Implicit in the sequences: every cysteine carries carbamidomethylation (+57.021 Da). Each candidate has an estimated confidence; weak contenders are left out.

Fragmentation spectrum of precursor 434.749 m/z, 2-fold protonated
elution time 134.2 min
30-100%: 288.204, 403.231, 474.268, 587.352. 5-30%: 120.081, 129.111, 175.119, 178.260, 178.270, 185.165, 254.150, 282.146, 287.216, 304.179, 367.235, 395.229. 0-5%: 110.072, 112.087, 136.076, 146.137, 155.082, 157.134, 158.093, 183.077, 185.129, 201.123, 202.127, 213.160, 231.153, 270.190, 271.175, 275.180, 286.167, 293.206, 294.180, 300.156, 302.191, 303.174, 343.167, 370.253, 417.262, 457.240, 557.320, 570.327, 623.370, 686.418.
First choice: (pyro)-QAVLADLR [confident]
PTMs: cyclisation to pyroglutamate on the N-terminus | Explained intensity: 73% | Bond coverage: 6 of 7 | Species: Rhizobium etli | Residues whose order the peaks leave open: Q1-A2
Assigned peaks:
mz,ion
175.12,y1
288.20,y2
403.23,y3
474.27,y4
587.35,y5
294.18,y5^2
686.42,y6
183.08,b2
282.15,b3
395.23,b4
158.09,y1-17
271.18,y2-17
457.24,y4-17
570.33,y5-17
155.08,a2
254.15,a3
367.24,a4
157.13,internal-LA-28
185.13,internal-LA
185.17,internal-VL-28
213.16,internal-VL
300.16,internal-LAD
112.09,immonium R-17

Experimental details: Source organism: Rhizobium etli CFN 42. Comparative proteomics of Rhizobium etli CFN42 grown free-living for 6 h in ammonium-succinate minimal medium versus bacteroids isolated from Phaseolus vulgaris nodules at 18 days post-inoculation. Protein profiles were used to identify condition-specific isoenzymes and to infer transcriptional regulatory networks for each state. Sample conditions: strain: CFN42; material: free-living cells; setting: free-living culture; time: 6 h growth; medium: minimal medium with ammonium chloride and succinate. The peptides result from digestion with trypsin. For these measurements the instrument was LTQ and fragmentation was done by HCD.